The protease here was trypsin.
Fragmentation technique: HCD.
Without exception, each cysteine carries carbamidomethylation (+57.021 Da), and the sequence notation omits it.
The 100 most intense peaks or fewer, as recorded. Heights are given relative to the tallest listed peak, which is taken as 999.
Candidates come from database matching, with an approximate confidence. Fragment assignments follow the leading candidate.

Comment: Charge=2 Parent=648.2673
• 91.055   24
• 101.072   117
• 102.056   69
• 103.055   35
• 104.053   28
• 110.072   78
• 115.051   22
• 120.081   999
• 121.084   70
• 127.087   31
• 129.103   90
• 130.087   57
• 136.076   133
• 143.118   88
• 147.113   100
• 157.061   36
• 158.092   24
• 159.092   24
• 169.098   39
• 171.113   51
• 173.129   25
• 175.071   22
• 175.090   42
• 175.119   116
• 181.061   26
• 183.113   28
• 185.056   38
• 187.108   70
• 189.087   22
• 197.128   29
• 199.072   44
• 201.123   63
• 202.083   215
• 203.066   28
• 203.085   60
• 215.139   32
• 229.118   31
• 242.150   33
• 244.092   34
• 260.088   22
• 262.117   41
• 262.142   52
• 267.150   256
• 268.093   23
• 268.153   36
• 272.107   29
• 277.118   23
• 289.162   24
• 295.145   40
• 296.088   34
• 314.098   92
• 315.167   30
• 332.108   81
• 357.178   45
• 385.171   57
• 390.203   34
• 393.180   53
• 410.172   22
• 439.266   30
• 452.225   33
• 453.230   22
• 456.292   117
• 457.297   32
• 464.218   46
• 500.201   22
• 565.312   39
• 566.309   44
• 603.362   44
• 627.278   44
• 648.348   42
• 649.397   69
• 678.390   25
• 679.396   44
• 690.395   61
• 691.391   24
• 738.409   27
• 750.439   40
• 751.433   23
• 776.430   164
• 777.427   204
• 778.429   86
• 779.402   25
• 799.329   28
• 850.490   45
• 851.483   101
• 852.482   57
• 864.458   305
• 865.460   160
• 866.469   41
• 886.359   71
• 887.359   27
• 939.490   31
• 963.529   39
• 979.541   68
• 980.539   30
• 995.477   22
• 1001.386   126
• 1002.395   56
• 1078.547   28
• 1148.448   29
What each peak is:
- 104.05: immonium M
- 120.08: immonium F
- 121.08: immonium F 13C
- 129.10: y1-H2O+
- 130.09: y1-NH3+
- 136.08: immonium Y
- 147.11: y1+
- 260.09: int DSG
- 262.14: y2+
- 267.15: a2+
- 268.15: a2+ 13C
- 295.15: b2+
- 393.18: y3+
- 410.17: b3+
- 464.22: y4+
- 627.28: y5+
- 799.33: y7+
- 886.36: y8+
- 887.36: y8+ 13C
- 1001.39: y9+
- 1002.40: y9+ 13C
- 1148.45: y10+
Assignment: FFDSGDYAMDK
Assignment confidence: 0.99
Modified residues: none
Molecular formula: C58H78N12O20S
Monoisotopic mass: 1294.5176 Da
Share of listed intensity explained: 36%
Cleavages seen: 9 of 10
Observed mass: 1294.520 Da